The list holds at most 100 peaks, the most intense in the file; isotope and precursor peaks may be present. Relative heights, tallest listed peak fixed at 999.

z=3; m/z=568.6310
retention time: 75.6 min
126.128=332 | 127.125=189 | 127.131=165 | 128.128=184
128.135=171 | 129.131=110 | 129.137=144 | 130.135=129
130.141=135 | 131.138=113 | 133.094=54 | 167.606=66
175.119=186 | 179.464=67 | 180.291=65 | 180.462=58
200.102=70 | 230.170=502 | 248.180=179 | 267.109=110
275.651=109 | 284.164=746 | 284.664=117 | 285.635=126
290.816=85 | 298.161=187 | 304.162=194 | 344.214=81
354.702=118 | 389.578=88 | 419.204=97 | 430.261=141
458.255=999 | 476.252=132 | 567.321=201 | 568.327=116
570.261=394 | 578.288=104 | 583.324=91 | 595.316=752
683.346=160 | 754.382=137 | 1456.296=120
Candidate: (+229.16)-NNHLNQAIHEER [99%]
Elemental formula: C68[13C]4H115N24[15N]O23; Calculated monoisotopic mass: 1702.8702 Da; Cleavages seen: 9 of 11; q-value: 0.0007; Species: Homo sapiens; Observed mass: 1702.871 Da; Residues whose order the peaks leave open: N5-Q6, H9-E10
Assigned peaks:
y1 175.12
y2 304.16
y4 570.26
y4^2 285.64
y5 683.35
y6 754.38
b1 344.21
b2 458.26
b3 595.32
b3^2 298.16
b4^2 354.70
b3-17 578.29
a2 430.26
internal QA 200.10
internal HE 267.11
whole tag 230.17
reporter ion 126.13
reporter ion 127.13
reporter ion 127.13
reporter ion 128.13
reporter ion 128.14
reporter ion 129.13
reporter ion 129.14
reporter ion 130.14
reporter ion 130.14
reporter ion 131.14

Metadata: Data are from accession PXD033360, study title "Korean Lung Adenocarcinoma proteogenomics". The sample was sourced from Homo sapiens. Digest: trypsin. Precursors were fragmented using HCD; instrument: Q Exactive.